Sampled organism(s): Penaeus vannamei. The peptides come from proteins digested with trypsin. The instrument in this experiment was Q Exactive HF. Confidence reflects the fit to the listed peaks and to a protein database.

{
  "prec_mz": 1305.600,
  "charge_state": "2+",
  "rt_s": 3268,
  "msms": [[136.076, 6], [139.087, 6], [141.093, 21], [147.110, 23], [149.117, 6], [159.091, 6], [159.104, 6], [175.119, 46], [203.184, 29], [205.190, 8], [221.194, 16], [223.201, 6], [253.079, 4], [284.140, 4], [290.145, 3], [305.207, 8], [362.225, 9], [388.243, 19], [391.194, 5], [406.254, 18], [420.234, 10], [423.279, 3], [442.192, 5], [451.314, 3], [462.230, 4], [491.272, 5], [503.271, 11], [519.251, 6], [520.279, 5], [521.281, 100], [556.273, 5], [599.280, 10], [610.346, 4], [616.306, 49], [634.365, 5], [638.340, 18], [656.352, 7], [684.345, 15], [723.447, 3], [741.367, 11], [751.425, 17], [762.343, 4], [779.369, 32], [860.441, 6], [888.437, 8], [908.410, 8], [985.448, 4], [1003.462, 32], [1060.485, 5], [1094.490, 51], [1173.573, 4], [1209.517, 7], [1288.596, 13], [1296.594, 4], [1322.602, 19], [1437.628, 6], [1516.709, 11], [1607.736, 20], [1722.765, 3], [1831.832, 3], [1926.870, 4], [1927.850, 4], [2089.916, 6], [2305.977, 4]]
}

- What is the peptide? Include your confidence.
  (+304.21)-TDYGFDGLDLDWEYPGATDR (99%)

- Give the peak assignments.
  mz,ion
175.119,y1
290.145,y2
391.194,y3
462.230,y4
519.251,y5
616.306,y6
779.369,y7
908.410,y8
1094.490,y9
1209.517,y10
1322.602,y11
1437.628,y12
1607.736,y14
1722.765,y15
2089.916,y18
521.281,b2
684.345,b3
741.367,b4
888.437,b5
1003.462,b6
1060.485,b7
1173.573,b8
1288.596,b9
1516.709,b11
1831.832,b13
599.280,y6-NH3
762.343,y7-NH3
503.271,b2-H2O
985.448,b6-H2O
656.352,a3
860.441,a5
1296.594,prec-H2O(2+)
442.192,internal PGATD
136.076,imm Y
159.091,imm W

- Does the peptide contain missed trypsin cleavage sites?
  Count: 0.